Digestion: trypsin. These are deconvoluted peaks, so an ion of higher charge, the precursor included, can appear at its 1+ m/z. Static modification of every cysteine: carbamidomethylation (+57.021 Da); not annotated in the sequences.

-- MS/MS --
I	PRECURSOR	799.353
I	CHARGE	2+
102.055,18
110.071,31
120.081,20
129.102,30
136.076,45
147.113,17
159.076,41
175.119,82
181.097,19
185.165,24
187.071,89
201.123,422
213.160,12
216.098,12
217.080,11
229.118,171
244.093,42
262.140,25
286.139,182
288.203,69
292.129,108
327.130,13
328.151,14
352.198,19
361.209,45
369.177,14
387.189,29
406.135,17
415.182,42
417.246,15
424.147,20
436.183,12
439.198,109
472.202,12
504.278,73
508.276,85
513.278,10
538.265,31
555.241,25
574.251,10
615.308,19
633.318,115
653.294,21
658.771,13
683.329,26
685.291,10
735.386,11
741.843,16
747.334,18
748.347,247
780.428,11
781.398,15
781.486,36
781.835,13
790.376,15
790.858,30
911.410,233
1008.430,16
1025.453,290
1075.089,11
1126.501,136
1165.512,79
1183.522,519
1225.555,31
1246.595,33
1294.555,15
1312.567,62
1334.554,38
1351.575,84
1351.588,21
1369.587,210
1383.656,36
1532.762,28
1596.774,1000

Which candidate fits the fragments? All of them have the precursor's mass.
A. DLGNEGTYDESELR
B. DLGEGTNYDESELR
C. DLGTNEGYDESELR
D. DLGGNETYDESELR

DLGEGTNYDESELR, choice B. How many b and y ions match? 13 for A, 18 for B, 14 for C and 13 for D.

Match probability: 0.99
Peak labels: 102.06 (imm. E), 136.08 (imm. Y), 159.08 (int(GT)), 175.12 (y1), 187.07 (int(GE)), 201.12 (a2), 216.10 (int(TN)), 217.08 (int(ES)), 229.12 (b2), 244.09 (int(GEG)), 286.14 (b3), 288.20 (y2), 387.19 (a4), 415.18 (b4), 417.25 (y3), 436.18 (int(GTNY)), 472.20 (b5), 504.28 (y4), 555.24 (b6-H2O), 615.31 (y5-H2O), 633.32 (y5), 685.29 (y12²⁺), 741.84 (y13²⁺), 748.35 (y6), 911.41 (y7), 1008.43 (y8-NH3), 1025.45 (y8), 1126.50 (y9), 1165.51 (y10-H2O), 1183.52 (y10), 1294.56 (y11-H2O), 1312.57 (y11), 1351.58 (y12-H2O), 1369.59 (y12)